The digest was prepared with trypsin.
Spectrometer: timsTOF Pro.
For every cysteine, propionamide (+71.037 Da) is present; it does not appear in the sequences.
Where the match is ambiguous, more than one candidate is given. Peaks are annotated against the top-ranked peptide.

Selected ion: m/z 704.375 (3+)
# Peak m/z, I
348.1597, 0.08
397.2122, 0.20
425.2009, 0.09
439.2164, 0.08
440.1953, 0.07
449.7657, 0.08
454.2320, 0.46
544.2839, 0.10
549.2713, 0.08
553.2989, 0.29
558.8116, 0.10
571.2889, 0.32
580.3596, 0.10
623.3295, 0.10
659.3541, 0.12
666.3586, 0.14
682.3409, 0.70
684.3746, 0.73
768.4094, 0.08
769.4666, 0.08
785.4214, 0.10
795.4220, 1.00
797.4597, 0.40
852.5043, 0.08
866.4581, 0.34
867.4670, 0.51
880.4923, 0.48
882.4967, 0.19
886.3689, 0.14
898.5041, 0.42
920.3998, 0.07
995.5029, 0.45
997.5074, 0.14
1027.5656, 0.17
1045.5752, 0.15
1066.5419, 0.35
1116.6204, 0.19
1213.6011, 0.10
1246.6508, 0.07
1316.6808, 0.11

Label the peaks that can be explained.
mz,ion
397.2122,y3
454.2320,y4
553.2989,y5
682.3409,y6
795.4220,y7
866.4581,y8
995.5029,y9
1066.5419,y10
1213.6011,y11
571.2889,b5
684.3746,b6
797.4597,b7
898.5041,b8
1045.5752,b9
1116.6204,b10
1316.6808,b12
666.3586,b6-H2O
880.4923,b8-H2O
1027.5656,b9-H2O
769.4666,a7

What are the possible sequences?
{"IPVSCLITFAEALEVGYSK": "near certain"}

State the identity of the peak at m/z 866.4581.
m/z 866.4581 is identified as y8, representing the last 8 residues (ALEVGYSK), charge 1+.